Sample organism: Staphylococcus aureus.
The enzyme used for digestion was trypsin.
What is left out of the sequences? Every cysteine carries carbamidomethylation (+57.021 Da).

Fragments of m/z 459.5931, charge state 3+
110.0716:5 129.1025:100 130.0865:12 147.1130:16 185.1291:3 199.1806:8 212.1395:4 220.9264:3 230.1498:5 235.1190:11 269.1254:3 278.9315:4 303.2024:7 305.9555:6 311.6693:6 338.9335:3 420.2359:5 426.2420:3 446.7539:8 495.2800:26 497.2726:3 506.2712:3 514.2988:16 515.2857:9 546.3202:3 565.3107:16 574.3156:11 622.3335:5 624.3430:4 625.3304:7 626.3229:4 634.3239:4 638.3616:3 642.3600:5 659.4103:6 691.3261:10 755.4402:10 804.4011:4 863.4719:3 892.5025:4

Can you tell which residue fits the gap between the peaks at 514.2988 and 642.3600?
The distance between the peaks is 128.0612, which fits the residue mass of glutamine (Q), 128.0586.

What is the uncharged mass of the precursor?
Applying (m/z − 1.00728) × 3 yields 1375.757 Da.

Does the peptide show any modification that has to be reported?
No, none.

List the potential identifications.
TKGTPHIQPNGVK (confident)

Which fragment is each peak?
147.11	y1
303.20	y3
514.30	y5
642.36	y6
755.44	y7
892.50	y8
446.75	y8++
495.28	y9++
574.32	y11++
638.36	y12++
230.15	b2
622.33	b6
311.67	b6++
863.47	b8
129.10	y1-H2O
130.09	y1-NH3
497.27	y5-NH3
625.33	y6-NH3
565.31	y11-H2O++
212.14	b2-H2O
235.12	int. PH
269.13	int. PNG
110.07	immonium H

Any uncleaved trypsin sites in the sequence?
Cleavage did not occur after K2; the total is 1.

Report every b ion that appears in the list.
b2, b6 and b8.

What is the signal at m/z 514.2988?
mz=514.2988; ion=y5; description=the last 5 residues (PNGVK), charge 1+